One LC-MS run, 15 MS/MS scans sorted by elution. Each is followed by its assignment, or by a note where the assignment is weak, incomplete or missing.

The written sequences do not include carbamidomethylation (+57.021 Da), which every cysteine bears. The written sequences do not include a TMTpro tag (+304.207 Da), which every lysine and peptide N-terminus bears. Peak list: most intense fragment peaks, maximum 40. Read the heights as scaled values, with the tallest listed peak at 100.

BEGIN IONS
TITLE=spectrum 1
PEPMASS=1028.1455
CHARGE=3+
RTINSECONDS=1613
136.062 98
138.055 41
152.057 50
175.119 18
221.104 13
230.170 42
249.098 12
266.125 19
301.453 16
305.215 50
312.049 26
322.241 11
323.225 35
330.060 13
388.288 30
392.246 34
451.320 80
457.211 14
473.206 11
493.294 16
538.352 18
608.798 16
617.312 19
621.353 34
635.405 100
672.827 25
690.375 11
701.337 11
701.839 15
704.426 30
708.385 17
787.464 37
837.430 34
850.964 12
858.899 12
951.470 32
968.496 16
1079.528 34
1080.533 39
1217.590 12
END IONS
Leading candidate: STQSENQHQGAQDTSDLM(+15.99)S(+79.97)PSK as its M+2 isotope
Chance of being right: 0.95
Modified residues: oxidation on M18 and phosphorylation on S19
Share of listed intensity explained: 53%
Ion assignments:
635.405 y3
451.320 y1
305.215 intact tag
1080.533 b7 13C
837.430 b5
1079.528 b7
392.246 b1
621.353 b3
951.470 b6
704.426 y4-H3PO4
672.827 b9²⁺
266.125 int(QH)
538.352 y2
708.385 b4
493.294 b2
608.798 b8²⁺
701.839 b10²⁺ 13C
701.337 b10²⁺
690.375 b4-H2O

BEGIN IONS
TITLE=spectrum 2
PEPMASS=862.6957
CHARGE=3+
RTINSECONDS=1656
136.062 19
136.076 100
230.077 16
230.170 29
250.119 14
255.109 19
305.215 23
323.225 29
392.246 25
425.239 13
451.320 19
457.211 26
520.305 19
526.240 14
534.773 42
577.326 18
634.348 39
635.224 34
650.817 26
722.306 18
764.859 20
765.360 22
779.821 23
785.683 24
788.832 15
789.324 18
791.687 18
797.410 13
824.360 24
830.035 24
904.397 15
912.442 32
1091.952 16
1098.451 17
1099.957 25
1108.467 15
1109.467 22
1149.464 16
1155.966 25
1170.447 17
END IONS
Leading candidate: SQGGYDRYS(+79.97)GGNYRDNYDN as its M+1 isotope
Chance of being right: 0.85
Modified residues: phosphorylation on S9
Share of listed intensity explained: 44%
Ion assignments:
136.076 imm. Y
534.773 b7²⁺
634.348 b4
912.442 b6
650.817 b9-H3PO4²⁺
392.246 b1
305.215 intact tag
765.360 b12-H3PO4²⁺ 13C
764.859 b12-H3PO4²⁺
520.305 b2
577.326 b3
1170.447 y10-NH3
230.077 y2-H2O
797.410 b5

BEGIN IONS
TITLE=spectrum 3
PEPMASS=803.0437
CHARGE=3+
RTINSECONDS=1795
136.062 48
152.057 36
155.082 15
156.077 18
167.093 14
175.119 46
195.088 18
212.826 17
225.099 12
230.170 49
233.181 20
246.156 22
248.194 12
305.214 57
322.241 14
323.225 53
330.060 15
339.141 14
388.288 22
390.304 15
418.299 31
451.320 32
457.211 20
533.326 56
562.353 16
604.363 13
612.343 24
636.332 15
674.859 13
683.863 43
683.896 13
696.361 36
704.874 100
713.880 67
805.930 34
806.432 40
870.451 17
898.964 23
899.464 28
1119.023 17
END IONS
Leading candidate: IDASKNEEDEGHSNS(+79.97)S
Chance of being right: 0.55
Other contenders: IDASKNEEDEGHS(+79.97)NSS (0.30)
Ion assignments for the first candidate:
305.214 intact tag
533.326 b2
806.432 b9²⁺ 13C
805.930 b9²⁺
418.299 b1
899.464 b11²⁺ 13C
898.964 b11²⁺
870.451 b10²⁺
562.353 b5²⁺
390.304 a1
683.896 b7²⁺
604.363 b3

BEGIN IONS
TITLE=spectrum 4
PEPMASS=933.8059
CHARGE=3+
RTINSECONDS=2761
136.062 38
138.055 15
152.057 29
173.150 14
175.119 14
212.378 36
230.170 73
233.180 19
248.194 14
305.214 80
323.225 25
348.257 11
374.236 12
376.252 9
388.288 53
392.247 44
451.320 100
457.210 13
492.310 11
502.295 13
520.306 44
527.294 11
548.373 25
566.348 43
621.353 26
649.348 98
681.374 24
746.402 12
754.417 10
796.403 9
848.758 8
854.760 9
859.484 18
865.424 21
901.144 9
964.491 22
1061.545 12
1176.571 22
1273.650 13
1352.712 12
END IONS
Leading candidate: SQEPISNDQKVS(+79.97)DDDK as its M+2 isotope
Chance of being right: 0.85
Modified residues: phosphorylation on S12
Share of listed intensity explained: 53%
Ion assignments:
451.320 y1
649.348 b3
305.214 intact tag
392.247 b1
520.306 b2
566.348 y2
621.353 a3
681.374 y3
964.491 y6-H3PO4
865.424 y5-H3PO4
859.484 b5
502.295 b2-H2O
746.402 b4
492.310 a2
796.403 y4

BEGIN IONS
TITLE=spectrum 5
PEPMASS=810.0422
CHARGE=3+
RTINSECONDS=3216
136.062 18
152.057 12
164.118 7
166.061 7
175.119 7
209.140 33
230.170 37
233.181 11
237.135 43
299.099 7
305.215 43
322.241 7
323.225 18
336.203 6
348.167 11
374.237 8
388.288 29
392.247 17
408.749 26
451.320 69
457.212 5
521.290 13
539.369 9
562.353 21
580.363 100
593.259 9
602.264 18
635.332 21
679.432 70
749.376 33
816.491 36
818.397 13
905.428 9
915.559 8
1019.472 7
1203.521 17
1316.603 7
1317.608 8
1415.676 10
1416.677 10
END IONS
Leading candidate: SENNS(+79.97)SNS(+79.97)DIVHVEK as its M+1 isotope
Chance of being right: 0.70
Other contenders: SENNSS(+79.97)NS(+79.97)DIVHVEK as its M+1 isotope (0.25)
Ion assignments for the first candidate:
580.363 y2
679.432 y3
451.320 y1
305.215 intact tag
237.135 int(VH)
816.491 y4
209.140 int(VH-CO)
749.376 b4
408.749 y4²⁺
635.332 b3
562.353 y2-H2O
392.247 b1
818.397 b5-H3PO4
521.290 b2
905.428 b6-H3PO4
915.559 y5
1019.472 b7-H3PO4
336.203 int(VHV)

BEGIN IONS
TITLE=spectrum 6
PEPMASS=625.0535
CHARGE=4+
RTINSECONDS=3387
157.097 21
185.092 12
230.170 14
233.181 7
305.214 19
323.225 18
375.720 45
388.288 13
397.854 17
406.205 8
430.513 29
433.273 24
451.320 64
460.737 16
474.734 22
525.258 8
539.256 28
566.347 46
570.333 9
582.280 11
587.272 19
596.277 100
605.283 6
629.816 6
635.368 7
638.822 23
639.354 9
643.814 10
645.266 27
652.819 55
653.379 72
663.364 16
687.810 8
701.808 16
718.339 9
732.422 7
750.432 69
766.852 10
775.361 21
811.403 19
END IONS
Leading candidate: QHS(+79.97)GDHENLMNVPSDK as its M+1 isotope
Chance of being right: 0.99
Modified residues: phosphorylation on S3
Share of listed intensity explained: 79%
Ion assignments:
596.277 b8-H3PO4²⁺
653.379 y3
750.432 y4
451.320 y1
652.819 b9-H3PO4²⁺
566.347 y2
375.720 y4²⁺
430.513 b8³⁺
539.256 b7-H3PO4²⁺
645.266 b8²⁺
433.273 b1
474.734 b6-H3PO4²⁺
157.097 int(PS-CO)
775.361 b11-H3PO4²⁺
811.403 b5-H3PO4
305.214 intact tag
701.808 b9²⁺
185.092 int(PS)
718.339 b10-H3PO4²⁺
570.333 b2
639.354 b3-H3PO4
406.205 b5-H3PO4²⁺
635.368 y3-H2O
732.422 y4-H2O

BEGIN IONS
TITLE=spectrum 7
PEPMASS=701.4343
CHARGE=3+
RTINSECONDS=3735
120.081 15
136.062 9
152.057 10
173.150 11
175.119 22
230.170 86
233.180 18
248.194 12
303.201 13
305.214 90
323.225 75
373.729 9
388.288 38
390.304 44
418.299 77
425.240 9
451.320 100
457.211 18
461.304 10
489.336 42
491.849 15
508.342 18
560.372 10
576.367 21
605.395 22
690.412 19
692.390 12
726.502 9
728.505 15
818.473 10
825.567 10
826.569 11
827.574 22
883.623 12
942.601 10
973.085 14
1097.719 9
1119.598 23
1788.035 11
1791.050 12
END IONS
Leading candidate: IASNQSVDVKK as its M+1 isotope
Chance of being right: 0.99
Modified residues: only the fixed ones
Share of listed intensity explained: 47%
Ion assignments:
451.320 y1
305.214 intact tag
418.299 b1
390.304 a1
489.336 b2
1119.598 b8
576.367 b3
690.412 b4
491.849 y3²⁺
883.623 y2
818.473 b5
1097.719 y4

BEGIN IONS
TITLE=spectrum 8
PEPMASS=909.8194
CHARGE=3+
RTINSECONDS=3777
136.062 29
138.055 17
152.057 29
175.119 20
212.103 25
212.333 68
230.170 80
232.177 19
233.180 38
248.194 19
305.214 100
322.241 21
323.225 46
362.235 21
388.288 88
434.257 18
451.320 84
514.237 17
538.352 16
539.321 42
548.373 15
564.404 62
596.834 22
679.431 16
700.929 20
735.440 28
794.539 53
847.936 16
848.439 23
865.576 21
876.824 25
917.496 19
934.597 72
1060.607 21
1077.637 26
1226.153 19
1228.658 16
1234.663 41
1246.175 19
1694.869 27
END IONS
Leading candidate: GKAS(+79.97)PFEEDQNRDLK as its M+1 isotope
Chance of being right: 0.99
Modified residues: phosphorylation on S4
Share of listed intensity explained: 48%
Ion assignments:
305.214 intact tag
451.320 y1
934.597 b4-H3PO4
564.404 y2
794.539 b2
539.321 y6²⁺
1694.869 y11
1077.637 y6
876.824 precursor-H3PO4³⁺
848.439 y11²⁺ 13C
596.834 y7²⁺
1060.607 y6-NH3
362.235 b1
865.576 b3
514.237 int(DQNR)
679.431 y3
847.936 y11²⁺

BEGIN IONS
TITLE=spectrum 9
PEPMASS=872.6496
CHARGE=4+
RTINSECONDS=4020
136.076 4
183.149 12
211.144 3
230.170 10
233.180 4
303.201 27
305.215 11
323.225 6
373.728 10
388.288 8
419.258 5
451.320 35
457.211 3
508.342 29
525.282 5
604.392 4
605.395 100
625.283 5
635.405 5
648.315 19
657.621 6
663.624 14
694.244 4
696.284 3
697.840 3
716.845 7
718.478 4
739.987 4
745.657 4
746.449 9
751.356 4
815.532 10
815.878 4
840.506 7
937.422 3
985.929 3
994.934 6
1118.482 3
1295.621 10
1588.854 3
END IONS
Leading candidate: GRLDSSEMDHS(+79.97)ENEDYTM(+15.99)SSPLPGK as its M+1 isotope
Chance of being right: 0.99
Modified residues: phosphorylation on S11 and oxidation on M18
Share of listed intensity explained: 76%
Ion assignments:
605.395 y3
451.320 y1
508.342 y2
303.201 y3²⁺
648.315 b9²⁺
183.149 int(PL-CO)
305.215 intact tag
373.728 b4²⁺
815.532 y5
1295.621 b9
746.449 b4
716.845 b10²⁺
994.934 b15-H3PO4²⁺
525.282 b7²⁺
718.478 y4
815.878 b12-H3PO4²⁺
751.356 b11-H3PO4²⁺
136.076 imm. Y
211.144 int(PL)
696.284 b15³⁺
937.422 b14-H3PO4²⁺

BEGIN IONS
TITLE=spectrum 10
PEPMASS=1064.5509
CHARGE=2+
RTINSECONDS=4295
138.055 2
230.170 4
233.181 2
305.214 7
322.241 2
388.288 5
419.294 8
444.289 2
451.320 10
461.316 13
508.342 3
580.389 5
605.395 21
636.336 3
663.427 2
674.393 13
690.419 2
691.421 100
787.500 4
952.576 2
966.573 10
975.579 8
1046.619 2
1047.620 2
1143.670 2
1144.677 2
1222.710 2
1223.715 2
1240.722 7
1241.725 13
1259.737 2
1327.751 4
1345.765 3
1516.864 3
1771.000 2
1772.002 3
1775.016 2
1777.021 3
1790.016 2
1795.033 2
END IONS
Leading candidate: RFT(+79.97)PPSTALS(+79.97)PGK as its M+1 isotope
Chance of being right: 0.45
Ion assignments:
691.421 b3-H3PO4
605.395 y3
1241.725 y10-H3PO4 13C
461.316 b1
451.320 y1
305.214 intact tag
1240.722 y10-H3PO4
580.389 a2
787.500 y5-H3PO4
508.342 y2
1047.620 y8-H3PO4 13C
1144.677 y9-H3PO4 13C
1046.619 y8-H3PO4
1143.670 y9-H3PO4

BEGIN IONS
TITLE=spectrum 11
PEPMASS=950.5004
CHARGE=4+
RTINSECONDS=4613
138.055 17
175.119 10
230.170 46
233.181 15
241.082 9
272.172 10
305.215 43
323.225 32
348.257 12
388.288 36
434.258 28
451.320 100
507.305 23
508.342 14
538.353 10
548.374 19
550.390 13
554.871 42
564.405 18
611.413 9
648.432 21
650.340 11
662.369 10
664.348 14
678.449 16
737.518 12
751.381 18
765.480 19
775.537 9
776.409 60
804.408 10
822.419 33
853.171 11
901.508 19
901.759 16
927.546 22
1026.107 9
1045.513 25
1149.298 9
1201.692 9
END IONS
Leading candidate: ETESAPGS(+79.97)PRAVT(+79.97)PVPTKTEEVSNLK as its M+2 isotope
Chance of being right: 0.85
Modified residues: phosphorylation on S8 and phosphorylation on T13
Share of listed intensity explained: 43%
Ion assignments:
451.320 y1
305.215 intact tag
822.419 b5
434.258 b1
1045.513 b8-H3PO4
507.305 a2
927.546 y11²⁺
765.480 y4
751.381 b4
564.405 y2
678.449 y3
664.348 b3
804.408 b5-H2O

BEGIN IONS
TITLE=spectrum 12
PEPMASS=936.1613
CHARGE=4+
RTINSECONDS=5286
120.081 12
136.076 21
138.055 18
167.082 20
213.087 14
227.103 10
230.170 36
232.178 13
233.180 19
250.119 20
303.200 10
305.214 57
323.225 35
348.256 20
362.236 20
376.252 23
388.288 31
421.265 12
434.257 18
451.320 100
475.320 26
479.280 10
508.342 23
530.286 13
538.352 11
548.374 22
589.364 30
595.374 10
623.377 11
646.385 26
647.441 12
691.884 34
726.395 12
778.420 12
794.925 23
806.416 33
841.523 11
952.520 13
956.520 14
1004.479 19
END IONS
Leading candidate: GLNGCES(+79.97)PDADDYFEHS(+79.97)PLSEDRFSK as its M+1 isotope
Chance of being right: 0.85
Modified residues: phosphorylation on S7 and phosphorylation on S17
Share of listed intensity explained: 54%
Ion assignments:
451.320 y1
305.214 intact tag
691.884 y9²⁺
806.416 b5
589.364 b3
646.385 b4
475.320 b2
794.925 y11-H3PO4²⁺
136.076 imm. Y
362.236 b1
1004.479 b7-H3PO4
213.087 int(PD)
726.395 y10-H3PO4²⁺
120.081 imm. F
421.265 y4²⁺
778.420 a5
841.523 y4
538.352 y2

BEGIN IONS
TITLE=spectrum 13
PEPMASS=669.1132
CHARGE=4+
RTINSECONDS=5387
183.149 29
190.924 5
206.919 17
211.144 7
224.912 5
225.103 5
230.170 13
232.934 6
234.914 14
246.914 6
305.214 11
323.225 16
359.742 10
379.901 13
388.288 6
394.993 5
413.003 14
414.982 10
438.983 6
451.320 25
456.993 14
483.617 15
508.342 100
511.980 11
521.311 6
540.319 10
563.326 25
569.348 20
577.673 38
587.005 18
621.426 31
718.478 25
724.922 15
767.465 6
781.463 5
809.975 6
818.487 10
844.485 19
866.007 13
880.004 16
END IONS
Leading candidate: RKEDELS(+79.97)IGS(+79.97)APLGK as its M+1 isotope
Chance of being right: 0.99
Modified residues: phosphorylation on S7 and phosphorylation on S10
Share of listed intensity explained: 41%
Ion assignments:
508.342 y2
621.426 y3
718.478 y4
451.320 y1
569.348 b4²⁺
724.922 b7-H3PO4²⁺
379.901 b4³⁺
305.214 intact tag
359.742 y4²⁺
809.975 b9-H3PO4²⁺
781.463 b8-H3PO4²⁺

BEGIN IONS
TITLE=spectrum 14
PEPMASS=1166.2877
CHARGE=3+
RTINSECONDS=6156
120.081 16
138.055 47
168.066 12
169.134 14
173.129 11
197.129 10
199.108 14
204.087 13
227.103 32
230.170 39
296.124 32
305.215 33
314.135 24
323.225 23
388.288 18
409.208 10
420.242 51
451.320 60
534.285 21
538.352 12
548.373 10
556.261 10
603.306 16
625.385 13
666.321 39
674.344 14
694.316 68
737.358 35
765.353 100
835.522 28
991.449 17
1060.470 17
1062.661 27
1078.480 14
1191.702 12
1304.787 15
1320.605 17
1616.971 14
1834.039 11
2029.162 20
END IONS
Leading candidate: DNCAPESIEFPVSEAQILEARPLSSK as its M+1 isotope
Chance of being right: 0.99
Modified residues: only the fixed ones
Share of listed intensity explained: 77%
Ion assignments:
765.353 b4
694.316 b3
451.320 y1
420.242 b1
666.321 a3
737.358 a4
305.215 intact tag
227.103 int(PE)
296.124 int(PES-H2O)
835.522 y5
1062.661 y7
314.135 int(PES)
534.285 b2
2029.162 y16
1320.605 b9
1060.470 b7-H2O
991.449 b6
120.081 imm. F
1304.787 y9
169.134 int(PV-CO)
1078.480 b7
199.108 int(PE-CO)
1616.971 y12
625.385 y3
1191.702 y8
538.352 y2
556.261 int(PESIE)
197.129 int(PV)

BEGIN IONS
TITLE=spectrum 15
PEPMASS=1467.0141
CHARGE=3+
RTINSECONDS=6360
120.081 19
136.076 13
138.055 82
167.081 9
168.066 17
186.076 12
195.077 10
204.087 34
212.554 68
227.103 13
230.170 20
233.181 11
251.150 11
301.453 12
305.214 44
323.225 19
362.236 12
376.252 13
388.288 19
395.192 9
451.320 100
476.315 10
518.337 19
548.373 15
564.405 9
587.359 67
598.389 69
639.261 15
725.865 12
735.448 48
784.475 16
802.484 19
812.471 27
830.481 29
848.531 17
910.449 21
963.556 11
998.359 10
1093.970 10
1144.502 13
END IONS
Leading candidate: GRS(+79.97)PQPPAEEDEDDFDDTLVAIDTYNCDLHFK as its M+1 isotope
Chance of being right: 0.90
Modified residues: phosphorylation on S3
Share of listed intensity explained: 54%
Ion assignments:
451.320 y1
598.389 y2
587.359 b3-H3PO4
735.448 y3
305.214 intact tag
812.471 b5-H3PO4
910.449 b5
120.081 imm. F
518.337 b2
848.531 y4
639.261 int(PPAEED)
136.076 imm. Y
1144.502 b18-H3PO4²⁺
362.236 b1
725.865 b11-H3PO4²⁺
963.556 y5
251.150 int(LH)
1093.970 b17-H3PO4²⁺
395.192 int(PPAE)

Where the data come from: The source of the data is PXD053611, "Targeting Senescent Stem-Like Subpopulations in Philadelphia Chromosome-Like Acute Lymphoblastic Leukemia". The sample was prepared from Mus musculus. Conditions of this sample: run type: fraction series; material: leukemia cells from xenograft; health: CRLF2-rearranged Ph-like B-cell acute lymphoblastic leukemia; treatment: ruxolitinib in vivo; extract: TiO2 phosphopeptide enrichment; mixed channels: ruxolitinib 0, 3, 7, 28, 56 days in two xenograft models; fraction: 18. Enzyme used for proteolysis: trypsin. Acquired on Q Exactive HF with HCD.